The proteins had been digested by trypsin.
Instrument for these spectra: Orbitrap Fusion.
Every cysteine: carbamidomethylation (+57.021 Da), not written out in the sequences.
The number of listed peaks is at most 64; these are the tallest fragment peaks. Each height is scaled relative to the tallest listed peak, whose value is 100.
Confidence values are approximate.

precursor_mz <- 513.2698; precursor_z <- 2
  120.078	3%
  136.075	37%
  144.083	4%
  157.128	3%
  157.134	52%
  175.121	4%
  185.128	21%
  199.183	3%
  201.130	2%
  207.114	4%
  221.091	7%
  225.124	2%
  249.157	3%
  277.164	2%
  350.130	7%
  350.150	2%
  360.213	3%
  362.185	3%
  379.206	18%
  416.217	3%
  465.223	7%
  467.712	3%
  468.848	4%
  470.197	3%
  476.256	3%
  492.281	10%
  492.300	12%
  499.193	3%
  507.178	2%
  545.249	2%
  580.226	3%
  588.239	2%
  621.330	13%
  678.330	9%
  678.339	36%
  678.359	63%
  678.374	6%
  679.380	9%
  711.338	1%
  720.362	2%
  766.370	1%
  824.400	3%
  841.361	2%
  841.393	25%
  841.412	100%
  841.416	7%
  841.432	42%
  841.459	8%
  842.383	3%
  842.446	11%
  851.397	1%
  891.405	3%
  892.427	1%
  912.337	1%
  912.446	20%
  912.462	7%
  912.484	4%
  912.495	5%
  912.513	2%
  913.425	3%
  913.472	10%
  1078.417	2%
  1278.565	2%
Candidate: LAYGELGFR (very high, 99%)
Modified residues: none
Formula: C48H72N12O13
Share of listed intensity explained: 38%
Bonds covered: 7 of 8
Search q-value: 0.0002
Assignments: 120.08 -> immonium F, 136.08 -> immonium Y, 157.13 -> a2, 175.12 -> y1, 185.13 -> b2, 362.19 -> y3-NH3, 379.21 -> y3, 492.30 -> y4, 621.33 -> y5, 678.36 -> y6, 824.40 -> y7-NH3, 841.42 -> y7, 912.46 -> y8